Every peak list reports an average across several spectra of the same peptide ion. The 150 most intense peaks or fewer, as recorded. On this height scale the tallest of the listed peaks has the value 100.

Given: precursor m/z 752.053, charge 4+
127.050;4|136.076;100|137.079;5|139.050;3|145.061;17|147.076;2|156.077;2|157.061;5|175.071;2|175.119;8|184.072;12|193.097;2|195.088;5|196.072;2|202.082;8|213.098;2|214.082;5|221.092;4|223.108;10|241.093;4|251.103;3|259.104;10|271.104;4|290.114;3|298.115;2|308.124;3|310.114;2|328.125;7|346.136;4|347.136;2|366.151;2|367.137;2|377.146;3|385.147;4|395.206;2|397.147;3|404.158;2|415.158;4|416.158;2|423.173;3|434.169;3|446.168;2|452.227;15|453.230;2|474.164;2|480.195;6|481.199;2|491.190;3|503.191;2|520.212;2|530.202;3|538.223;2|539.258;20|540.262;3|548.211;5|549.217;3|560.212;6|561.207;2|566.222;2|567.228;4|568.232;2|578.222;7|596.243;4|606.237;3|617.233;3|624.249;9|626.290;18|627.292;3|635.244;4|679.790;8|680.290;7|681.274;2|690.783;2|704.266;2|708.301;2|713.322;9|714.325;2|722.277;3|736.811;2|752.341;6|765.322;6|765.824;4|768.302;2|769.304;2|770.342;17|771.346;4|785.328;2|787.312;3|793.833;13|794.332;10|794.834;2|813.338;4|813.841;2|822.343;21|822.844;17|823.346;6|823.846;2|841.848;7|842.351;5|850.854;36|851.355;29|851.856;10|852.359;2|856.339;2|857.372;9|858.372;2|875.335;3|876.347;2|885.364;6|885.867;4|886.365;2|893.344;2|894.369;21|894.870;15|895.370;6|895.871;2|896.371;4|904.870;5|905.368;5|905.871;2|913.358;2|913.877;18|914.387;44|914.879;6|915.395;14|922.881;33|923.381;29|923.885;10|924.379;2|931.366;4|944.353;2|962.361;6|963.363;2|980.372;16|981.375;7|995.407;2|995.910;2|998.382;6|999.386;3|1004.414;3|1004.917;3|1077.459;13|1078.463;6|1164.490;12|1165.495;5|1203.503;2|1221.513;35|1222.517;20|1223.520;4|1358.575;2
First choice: GSGGSSYGSGGGSYGSGGGGGGHGSYGSGSSSGGYR
How sure: very high, 99%
PTMs: none; Chemical formula: C119H169N41O52; Calculated monoisotopic mass: 3004.1840 Da; Cleavages seen: 25 of 35; Source protein: Keratin, type II cytoskeletal 1 (KRT1, P04264); Position in protein: 553-588; Order not fixed by the main ion series: G1-S2, S6-S13, Y26-G27, G34-Y35
Annotation: 175.119 (y1) | 395.206 (y3) | 452.227 (y4) | 539.258 (y5) | 626.290 (y6) | 713.322 (y7) | 770.342 (y8) | 857.372 (y9) | 1077.459 (y11) | 1164.490 (y12) | 1221.513 (y13) | 1358.575 (y14) | 679.790 (y14^2) | 708.301 (y15^2) | 736.811 (y16^2) | 765.322 (y17^2) | 793.833 (y18^2) | 822.343 (y19^2) | 850.854 (y20^2) | 894.369 (y21^2) | 922.881 (y22^2) | 1004.414 (y23^2) | 145.061 (b2) | 202.082 (b3) | 259.104 (b4) | 346.136 (b5) | 998.382 (b13) | 1203.503 (y13-H2O) | 813.338 (y19-H2O^2) | 841.848 (y20-H2O^2) | 885.364 (y21-H2O^2) | 913.877 (y22-H2O^2) | 995.407 (y23-H2O^2) | 127.050 (b2-H2O) | 184.072 (b3-H2O) | 241.093 (b4-H2O) | 328.125 (b5-H2O) | 415.158 (b6-H2O) | 578.222 (b7-H2O) | 635.244 (b8-H2O) | 722.277 (b9-H2O) | 893.344 (b12-H2O) | 980.372 (b13-H2O) | 147.076 (int(SS-CO)) | 157.061 (int(SS-H2O)) | 175.071 (int(SS)) | 193.097 (int(YG-CO)) | 195.088 (int(GH)) | 221.092 (int(YG)) | 223.108 (int(SY-CO)) | 251.103 (int(SY)) | 290.114 (int(SYG-H2O)) | 308.124 (int(SYG)) | 136.076 (imm. Y) | 137.079 (imm. Y isotope) | 347.136 (b5 isotope) | 416.158 (b6-H2O isotope) | 453.230 (y4 isotope) | 540.262 (y5 isotope) | 627.292 (y6 isotope) | 680.290 (y14^2 isotope) | 714.325 (y7 isotope) | 765.824 (y17^2 isotope) | 771.346 (y8 isotope) | 794.332 (y18^2 isotope) | 794.834 (y18^2 2nd isotope) | 813.841 (y19-H2O^2 isotope) | 822.844 (y19^2 isotope) | 823.346 (y19^2 2nd isotope) | 823.846 (y19^2 3rd isotope) | 842.351 (y20-H2O^2 isotope) | 851.355 (y20^2 isotope) | 851.856 (y20^2 2nd isotope) | 852.359 (y20^2 3rd isotope) | 858.372 (y9 isotope) | 885.867 (y21-H2O^2 isotope) | 886.365 (y21-H2O^2 2nd isotope) | 894.870 (y21^2 isotope) | 895.370 (y21^2 2nd isotope) | 895.871 (y21^2 3rd isotope) | 923.381 (y22^2 isotope) | 923.885 (y22^2 2nd isotope) | 924.379 (y22^2 3rd isotope) | 981.375 (b13-H2O isotope) | 995.910 (y23-H2O^2 isotope) | 999.386 (b13 isotope) | 1004.917 (y23^2 isotope) | 1078.463 (y11 isotope) | 1165.495 (y12 isotope) | 1222.517 (y13 isotope) | 1223.520 (y13 2nd isotope)

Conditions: Sample organism: Homo sapiens. The fragmentation method was HCD.